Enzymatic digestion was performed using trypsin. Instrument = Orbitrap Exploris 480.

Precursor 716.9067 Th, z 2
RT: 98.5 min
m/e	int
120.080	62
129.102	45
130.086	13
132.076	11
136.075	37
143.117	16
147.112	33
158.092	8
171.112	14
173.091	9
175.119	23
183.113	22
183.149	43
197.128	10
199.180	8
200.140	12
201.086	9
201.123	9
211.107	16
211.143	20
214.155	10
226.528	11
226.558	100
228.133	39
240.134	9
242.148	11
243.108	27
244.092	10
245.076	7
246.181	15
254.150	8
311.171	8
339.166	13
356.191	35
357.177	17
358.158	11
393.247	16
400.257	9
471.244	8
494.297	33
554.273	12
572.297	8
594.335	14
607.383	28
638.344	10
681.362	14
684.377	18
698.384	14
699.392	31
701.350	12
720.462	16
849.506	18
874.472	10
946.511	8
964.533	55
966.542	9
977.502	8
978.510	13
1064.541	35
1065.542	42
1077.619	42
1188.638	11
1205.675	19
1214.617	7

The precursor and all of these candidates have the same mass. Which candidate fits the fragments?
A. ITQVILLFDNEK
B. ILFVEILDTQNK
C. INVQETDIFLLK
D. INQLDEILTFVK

Best fit: D
Matched b and y ions per candidate: 1 for A, 1 for B, 4 for C and 12 for D.

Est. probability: 99%
Fragment ions: {"imm F": 120.080, "y1-H2O": 129.102, "y1-NH3": 130.086, "y1": 147.112, "a2": 200.140, "b2-NH3": 211.107, "b2": 228.133, "y2": 246.181, "b3-NH3": 339.166, "b3": 356.191, "internal QLD": 357.177, "internal LDE": 358.158, "y3": 393.247, "internal LDEI": 471.244, "y4": 494.297, "y10-H2O(2+)": 594.335, "y5": 607.383, "y6": 720.462, "y7": 849.506, "y8-H2O": 946.511, "y8": 964.533, "y9": 1077.619, "y10-NH3": 1188.638, "y10": 1205.675}